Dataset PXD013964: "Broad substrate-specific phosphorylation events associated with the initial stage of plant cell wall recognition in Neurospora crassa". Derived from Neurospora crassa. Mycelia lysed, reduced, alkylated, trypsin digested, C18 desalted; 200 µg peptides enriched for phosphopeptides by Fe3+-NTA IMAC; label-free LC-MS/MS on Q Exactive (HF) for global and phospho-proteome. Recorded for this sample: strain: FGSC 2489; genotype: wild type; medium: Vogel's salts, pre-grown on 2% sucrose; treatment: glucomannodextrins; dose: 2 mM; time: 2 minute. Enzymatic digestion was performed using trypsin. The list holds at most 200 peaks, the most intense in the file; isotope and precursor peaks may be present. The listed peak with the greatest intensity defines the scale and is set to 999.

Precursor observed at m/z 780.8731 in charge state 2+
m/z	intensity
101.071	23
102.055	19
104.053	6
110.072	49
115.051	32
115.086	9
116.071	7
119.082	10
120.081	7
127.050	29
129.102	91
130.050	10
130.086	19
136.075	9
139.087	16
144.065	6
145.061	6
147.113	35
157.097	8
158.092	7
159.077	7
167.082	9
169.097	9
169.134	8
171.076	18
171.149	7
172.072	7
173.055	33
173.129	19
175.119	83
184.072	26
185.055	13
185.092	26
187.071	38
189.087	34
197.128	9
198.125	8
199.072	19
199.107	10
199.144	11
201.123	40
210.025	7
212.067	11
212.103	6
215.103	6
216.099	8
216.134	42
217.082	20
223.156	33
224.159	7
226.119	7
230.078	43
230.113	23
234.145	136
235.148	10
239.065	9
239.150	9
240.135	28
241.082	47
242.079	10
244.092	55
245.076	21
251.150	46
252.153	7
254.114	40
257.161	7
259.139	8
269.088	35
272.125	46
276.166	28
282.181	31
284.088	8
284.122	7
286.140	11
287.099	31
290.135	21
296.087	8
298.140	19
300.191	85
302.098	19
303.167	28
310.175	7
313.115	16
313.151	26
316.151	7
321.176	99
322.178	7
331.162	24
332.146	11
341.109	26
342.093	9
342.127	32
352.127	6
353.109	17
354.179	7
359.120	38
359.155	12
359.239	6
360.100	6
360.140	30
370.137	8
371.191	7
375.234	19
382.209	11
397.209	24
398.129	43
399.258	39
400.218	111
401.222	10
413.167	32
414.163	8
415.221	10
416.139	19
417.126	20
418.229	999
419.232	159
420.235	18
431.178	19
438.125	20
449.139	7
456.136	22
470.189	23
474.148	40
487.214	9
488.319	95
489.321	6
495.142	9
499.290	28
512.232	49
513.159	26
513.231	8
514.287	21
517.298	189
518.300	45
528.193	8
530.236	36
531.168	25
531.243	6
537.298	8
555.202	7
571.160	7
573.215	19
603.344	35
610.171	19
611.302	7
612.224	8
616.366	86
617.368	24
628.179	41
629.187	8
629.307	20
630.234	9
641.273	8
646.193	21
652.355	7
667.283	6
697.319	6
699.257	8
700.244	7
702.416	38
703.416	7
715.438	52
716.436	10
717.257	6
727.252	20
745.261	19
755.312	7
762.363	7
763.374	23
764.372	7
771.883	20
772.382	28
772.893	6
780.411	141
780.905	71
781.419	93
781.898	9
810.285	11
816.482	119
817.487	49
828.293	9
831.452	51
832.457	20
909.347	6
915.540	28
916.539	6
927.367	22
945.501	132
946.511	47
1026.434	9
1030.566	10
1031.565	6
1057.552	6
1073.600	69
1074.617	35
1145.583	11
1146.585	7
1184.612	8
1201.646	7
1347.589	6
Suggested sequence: GDGGEDDVTVVVPSSK (0.99)
Mods: none
Elemental formula: C64H105N17O28
Precursor error: +0.1 ppm
Share of listed intensity explained: 59%
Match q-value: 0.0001
Precursor neutral mass: 1559.732 Da
Residues the ladder does not order: G1-D2
Interpreted peaks: immonium E 102.055 | internal-GG 115.051 | y1-H2O 129.102 | y1-NH3 130.086 | a2 145.061 | y1 147.113 | internal-PS-CO 157.097 | internal-GE-CO 159.077 | internal-PS-H2O 167.082 | internal-VP-CO 169.134 | internal-VV-CO 171.149 | b2 173.055 | internal-VT-CO 173.129 | internal-PS 185.092 | internal-GE 187.071 | internal-VP 197.128 | internal-VV 199.144 | internal-VT 201.123 | b3-H2O 212.067 | internal-DV 215.103 | y2-H2O 216.134 | internal-ED-CO 217.082 | b3 230.078 | y2 234.145 | y2 isotope 235.148 | internal-GGE 244.092 | internal-ED 245.076 | internal-PSS-H2O 254.114 | b4-H2O 269.088 | internal-PSS 272.125 | internal-VTV-H2O 282.181 | internal-GED-H2O 284.088 | b4 287.099 | internal-DVT-H2O 298.140 | internal-VTV 300.191 | internal-GED 302.098 | y3-H2O 303.167 | internal-DVT 316.151 | y3 321.176 | y3 isotope 322.178 | internal-DGGE 359.120 | internal-VPSS 371.191 | b5-H2O 398.129 | internal-VTVV 399.258 | y4-H2O 400.218 | y4-H2O isotope 401.222 | internal-DVTV 415.221 | b5 416.139 | internal-GEDD 417.126 | y4 418.229 | y4 isotope 419.232 | y4 2nd isotope 420.235 | internal-DDVT 431.178 | y5-H2O 499.290 | b6-H2O 513.159 | y5 517.298 | y5 isotope 518.300 | b6 531.168 | y6 616.366 | y6 isotope 617.368 | b7-H2O 628.179 | b7-H2O isotope 629.187 | y12-NH3^2+ 629.307 | b7 646.193 | y7 715.438 | y7 isotope 716.436 | b8-H2O 727.252 | b8 745.261 | y8 816.482 | y8 isotope 817.487 | b9-H2O 828.293 | y9 915.540 | y9 isotope 916.539 | b10-H2O 927.367 | b11-H2O 1026.434 | y10 1030.566 | y10 isotope 1031.565